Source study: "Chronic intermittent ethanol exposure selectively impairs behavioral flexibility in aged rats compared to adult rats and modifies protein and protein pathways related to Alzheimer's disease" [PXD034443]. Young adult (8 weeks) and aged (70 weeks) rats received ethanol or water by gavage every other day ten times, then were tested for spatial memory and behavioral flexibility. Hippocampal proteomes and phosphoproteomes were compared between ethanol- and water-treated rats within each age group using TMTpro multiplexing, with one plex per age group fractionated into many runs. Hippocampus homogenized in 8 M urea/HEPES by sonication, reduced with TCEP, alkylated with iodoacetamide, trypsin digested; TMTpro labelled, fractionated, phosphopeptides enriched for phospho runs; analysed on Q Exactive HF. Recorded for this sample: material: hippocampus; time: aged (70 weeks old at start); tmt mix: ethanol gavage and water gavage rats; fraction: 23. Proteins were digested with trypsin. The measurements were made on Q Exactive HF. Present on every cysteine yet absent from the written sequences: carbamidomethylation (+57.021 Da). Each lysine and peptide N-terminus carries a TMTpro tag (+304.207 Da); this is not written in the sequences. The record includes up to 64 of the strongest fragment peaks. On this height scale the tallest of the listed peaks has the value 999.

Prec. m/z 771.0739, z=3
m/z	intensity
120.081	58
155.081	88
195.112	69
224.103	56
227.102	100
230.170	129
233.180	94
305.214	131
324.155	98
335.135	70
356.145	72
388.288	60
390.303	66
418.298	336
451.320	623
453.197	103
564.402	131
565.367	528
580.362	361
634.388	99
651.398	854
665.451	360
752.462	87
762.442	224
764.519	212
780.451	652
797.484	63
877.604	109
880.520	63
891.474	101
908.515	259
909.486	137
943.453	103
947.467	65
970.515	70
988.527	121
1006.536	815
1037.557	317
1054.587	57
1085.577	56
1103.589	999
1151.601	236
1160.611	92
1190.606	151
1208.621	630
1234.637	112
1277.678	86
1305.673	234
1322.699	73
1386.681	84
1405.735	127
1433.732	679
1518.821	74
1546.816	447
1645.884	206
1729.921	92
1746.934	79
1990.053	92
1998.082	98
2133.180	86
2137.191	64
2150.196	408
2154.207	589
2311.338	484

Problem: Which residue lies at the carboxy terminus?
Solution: That is lysine (K).

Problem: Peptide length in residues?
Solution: It contains 15 residues.

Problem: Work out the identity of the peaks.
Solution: 451.320 [y(1)], 580.362 [y(2)], 651.398 [y(3)], 909.486 [y(5)], 1006.536 [y(6)], 1103.589 [y(7)], 1160.611 [y(8)], 947.467 [y(14)^2], 418.298 [b(1)], 565.367 [b(2)], 780.451 [b(4)], 908.515 [b(5)], 1037.557 [b(6)], 1151.601 [b(7)], 1208.621 [b(8)], 1305.673 [b(9)], 988.527 [y(6)-H2O], 1085.577 [y(7)-H2O], 1386.681 [y(10)-NH3], 634.388 [b(3)-H2O], 762.442 [b(4)-H2O], 1190.606 [b(8)-H2O], 390.303 [a(1)], 752.462 [a(4)], 880.520 [a(5)], 1277.678 [a(9)], 155.081 [GP internal], 195.112 [PP internal], 227.102 [PE internal], 324.155 [PPE internal], 356.145 [PEE internal], 453.197 [PPEE internal], 120.081 [imm. F], 305.214 [intact tag]

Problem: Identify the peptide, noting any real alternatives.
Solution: LFSQQENGPPEEAEK
Match probability: 0.99

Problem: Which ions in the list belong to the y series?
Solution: y1, y2, y3, y5, y6, y7, y8 and y14.

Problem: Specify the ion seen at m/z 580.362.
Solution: Assignment for m/z 580.362: y(2), i.e. the last 2 residues (EK), charge 1+.

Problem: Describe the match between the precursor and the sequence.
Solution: Theory gives m/z 771.0736; the error is then +0.4 ppm.